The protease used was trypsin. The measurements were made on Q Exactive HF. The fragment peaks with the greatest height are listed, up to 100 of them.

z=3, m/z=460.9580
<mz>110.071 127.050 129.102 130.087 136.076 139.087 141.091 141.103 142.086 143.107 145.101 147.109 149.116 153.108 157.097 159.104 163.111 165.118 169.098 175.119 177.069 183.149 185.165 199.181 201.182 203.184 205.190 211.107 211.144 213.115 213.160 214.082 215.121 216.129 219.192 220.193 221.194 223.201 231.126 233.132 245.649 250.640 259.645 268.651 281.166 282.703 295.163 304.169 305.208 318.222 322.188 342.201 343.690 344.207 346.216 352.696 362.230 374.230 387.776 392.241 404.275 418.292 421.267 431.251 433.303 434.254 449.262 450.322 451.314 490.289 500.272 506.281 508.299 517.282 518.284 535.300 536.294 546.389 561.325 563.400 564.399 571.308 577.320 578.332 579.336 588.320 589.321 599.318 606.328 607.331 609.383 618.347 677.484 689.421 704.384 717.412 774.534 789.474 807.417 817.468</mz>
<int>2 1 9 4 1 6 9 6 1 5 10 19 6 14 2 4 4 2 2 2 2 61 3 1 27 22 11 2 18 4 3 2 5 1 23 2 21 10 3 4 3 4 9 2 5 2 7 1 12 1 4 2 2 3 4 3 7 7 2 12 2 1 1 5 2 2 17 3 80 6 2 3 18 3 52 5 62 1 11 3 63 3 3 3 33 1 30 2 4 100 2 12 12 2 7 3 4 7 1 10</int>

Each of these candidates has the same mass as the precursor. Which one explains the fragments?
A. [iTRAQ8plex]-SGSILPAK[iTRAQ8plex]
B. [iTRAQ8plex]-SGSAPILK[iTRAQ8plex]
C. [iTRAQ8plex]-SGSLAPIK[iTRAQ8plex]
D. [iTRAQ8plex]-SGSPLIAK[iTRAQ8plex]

B
The counts of b and y ions that match are 4 for A, 11 for B, 7 for C and 5 for D.

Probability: 0.99
Annotated peaks: 141.10 (int(AP-CO)) | 169.10 (int(AP)) | 183.15 (int(PI-CO)) | 211.14 (int(PI)) | 282.70 (y2(2+)) | 392.24 (b1) | 421.27 (a2) | 431.25 (b2-H2O) | 433.30 (y1-H2O) | 449.26 (b2) | 451.31 (y1) | 508.30 (a3) | 518.28 (b3-H2O) | 536.29 (b3) | 546.39 (y2-H2O) | 564.40 (y2) | 579.34 (a4) | 589.32 (b4-H2O) | 607.33 (b4) | 677.48 (y3) | 704.38 (b5) | 774.53 (y4) | 789.47 (a6) | 817.47 (b6)